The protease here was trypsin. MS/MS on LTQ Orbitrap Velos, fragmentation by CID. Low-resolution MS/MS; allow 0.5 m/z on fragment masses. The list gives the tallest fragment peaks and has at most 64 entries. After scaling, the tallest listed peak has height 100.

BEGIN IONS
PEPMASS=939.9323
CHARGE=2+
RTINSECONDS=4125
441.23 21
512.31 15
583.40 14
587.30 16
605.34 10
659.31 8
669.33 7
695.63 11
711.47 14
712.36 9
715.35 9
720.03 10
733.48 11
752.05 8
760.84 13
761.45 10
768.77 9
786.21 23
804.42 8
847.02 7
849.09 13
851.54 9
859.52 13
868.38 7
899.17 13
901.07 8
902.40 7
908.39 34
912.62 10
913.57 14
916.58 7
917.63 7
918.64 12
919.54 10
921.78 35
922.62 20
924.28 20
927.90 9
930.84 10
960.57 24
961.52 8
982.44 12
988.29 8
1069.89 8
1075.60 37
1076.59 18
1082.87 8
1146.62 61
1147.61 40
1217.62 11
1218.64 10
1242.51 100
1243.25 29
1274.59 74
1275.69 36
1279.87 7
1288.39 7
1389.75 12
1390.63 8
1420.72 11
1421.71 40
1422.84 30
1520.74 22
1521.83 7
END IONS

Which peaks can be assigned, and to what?
| m/z | ion |
|---|---|
| 441.23 | y3 |
| 512.31 | y4 |
| 583.40 | y5 |
| 859.52 | y7 |
| 960.57 | y8 |
| 1075.60 | y9 |
| 1146.62 | y10 |
| 1217.62 | y11 |
| 1274.59 | y12 |
| 1421.71 | y13 |
| 711.47 | y13^2+ |
| 1520.74 | y14 |
| 760.84 | y14^2+ |
| 605.34 | b6 |
| 733.48 | b8 |
| 804.42 | b9 |
| 587.30 | b6-H2O |
| 715.35 | b8-H2O |
| 902.40 | b10-NH3 |
| 1420.72 | b15-H2O |
| 930.84 | precursor-H2O^2+ |
| 961.52 | y8 13C |
| 1076.59 | y9 13C |
| 1147.61 | y10 13C |
| 1218.64 | y11 13C |
| 1275.69 | y12 13C |
| 1422.84 | y13 13C |
| 1521.83 | y14 13C |

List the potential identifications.
1. ATGEVM[Oxidation]GAADTFEAAFFK	0.99

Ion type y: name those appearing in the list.
y3, y4, y5, y7, y8, y9, y10, y11, y12, y13 and y14.

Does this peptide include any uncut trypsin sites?
No missed sites.

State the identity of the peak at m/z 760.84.
The ion observed at m/z 760.84 is y14^2+. It represents the last 14 residues (VMGAADTFEAAFFK), charge 2+.